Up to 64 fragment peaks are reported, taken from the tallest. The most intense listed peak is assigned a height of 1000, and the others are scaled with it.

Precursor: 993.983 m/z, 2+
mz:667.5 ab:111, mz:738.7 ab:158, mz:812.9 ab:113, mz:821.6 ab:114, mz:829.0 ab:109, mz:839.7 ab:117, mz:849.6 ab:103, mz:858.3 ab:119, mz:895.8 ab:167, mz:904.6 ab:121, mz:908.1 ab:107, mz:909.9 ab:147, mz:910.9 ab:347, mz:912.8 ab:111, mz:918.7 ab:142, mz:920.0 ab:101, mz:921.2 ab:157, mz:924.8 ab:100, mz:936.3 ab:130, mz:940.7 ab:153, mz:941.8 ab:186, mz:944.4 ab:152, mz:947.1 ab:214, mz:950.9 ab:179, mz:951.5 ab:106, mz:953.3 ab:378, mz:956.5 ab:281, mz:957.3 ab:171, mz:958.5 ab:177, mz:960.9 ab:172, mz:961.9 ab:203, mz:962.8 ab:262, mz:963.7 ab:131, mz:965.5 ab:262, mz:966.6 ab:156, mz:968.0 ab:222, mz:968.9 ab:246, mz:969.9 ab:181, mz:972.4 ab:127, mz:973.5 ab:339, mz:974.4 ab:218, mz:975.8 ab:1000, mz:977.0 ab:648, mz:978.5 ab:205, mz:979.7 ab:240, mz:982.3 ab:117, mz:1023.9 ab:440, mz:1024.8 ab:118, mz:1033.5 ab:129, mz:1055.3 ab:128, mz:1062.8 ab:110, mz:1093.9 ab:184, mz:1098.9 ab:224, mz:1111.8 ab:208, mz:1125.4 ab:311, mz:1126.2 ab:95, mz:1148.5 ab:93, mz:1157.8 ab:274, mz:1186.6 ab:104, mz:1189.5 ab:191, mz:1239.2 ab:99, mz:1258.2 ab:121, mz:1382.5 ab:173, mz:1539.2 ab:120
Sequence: LM[+15.9949]TSSAGSNVLATAGSQGYR [good]
Modifications: oxidation on M2
Formula: C81H135N25O31S
Calculated monoisotopic mass: 1985.9477 Da
Intensity explained: 5%
Backbone bonds with an ion: 2 of 19
Peak annotations:
mz:667.5 ab:111 "unassigned", mz:738.7 ab:158 "unassigned", mz:812.9 ab:113 "unassigned", mz:821.6 ab:114 "unassigned", mz:829.0 ab:109 "unassigned", mz:839.7 ab:117 "unassigned", mz:849.6 ab:103 "unassigned", mz:858.3 ab:119 "unassigned", mz:895.8 ab:167 "unassigned", mz:904.6 ab:121 "unassigned", mz:908.1 ab:107 "unassigned", mz:909.9 ab:147 "unassigned", mz:910.9 ab:347 "unassigned", mz:912.8 ab:111 "unassigned", mz:918.7 ab:142 "unassigned", mz:920.0 ab:101 "unassigned", mz:921.2 ab:157 "unassigned", mz:924.8 ab:100 "unassigned", mz:936.3 ab:130 "unassigned", mz:940.7 ab:153 "unassigned", mz:941.8 ab:186 "unassigned", mz:944.4 ab:152 "unassigned", mz:947.1 ab:214 "unassigned", mz:950.9 ab:179 "unassigned", mz:951.5 ab:106 "unassigned", mz:953.3 ab:378 "unassigned", mz:956.5 ab:281 "unassigned", mz:957.3 ab:171 "unassigned", mz:958.5 ab:177 "unassigned", mz:960.9 ab:172 "unassigned", mz:961.9 ab:203 "unassigned", mz:962.8 ab:262 "unassigned", mz:963.7 ab:131 "unassigned", mz:965.5 ab:262 "unassigned", mz:966.6 ab:156 "unassigned", mz:968.0 ab:222 "unassigned", mz:968.9 ab:246 "unassigned", mz:969.9 ab:181 "unassigned", mz:972.4 ab:127 "unassigned", mz:973.5 ab:339 "unassigned", mz:974.4 ab:218 "unassigned", mz:975.8 ab:1000 "unassigned", mz:977.0 ab:648 "unassigned", mz:978.5 ab:205 "unassigned", mz:979.7 ab:240 "unassigned", mz:982.3 ab:117 "unassigned", mz:1023.9 ab:440 "y10", mz:1024.8 ab:118 "y10 iso1", mz:1033.5 ab:129 "unassigned", mz:1055.3 ab:128 "unassigned", mz:1062.8 ab:110 "unassigned", mz:1093.9 ab:184 "unassigned", mz:1098.9 ab:224 "unassigned", mz:1111.8 ab:208 "unassigned", mz:1125.4 ab:311 "unassigned", mz:1126.2 ab:95 "unassigned", mz:1148.5 ab:93 "b12", mz:1157.8 ab:274 "unassigned", mz:1186.6 ab:104 "unassigned", mz:1189.5 ab:191 "unassigned", mz:1239.2 ab:99 "unassigned", mz:1258.2 ab:121 "unassigned", mz:1382.5 ab:173 "unassigned", mz:1539.2 ab:120 "unassigned"

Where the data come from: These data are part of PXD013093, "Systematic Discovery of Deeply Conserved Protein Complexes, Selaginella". Sample: Selaginella moellendorffii. Recorded for this sample: run type: fraction series; material: green tissue; extract: native protein extract, size exclusion chromatography; fraction: SEC fraction 04. Cleavage enzyme: trypsin. Data acquired on Orbitrap Fusion Lumos. Fragment masses are of low resolution, good to about 0.5 m/z.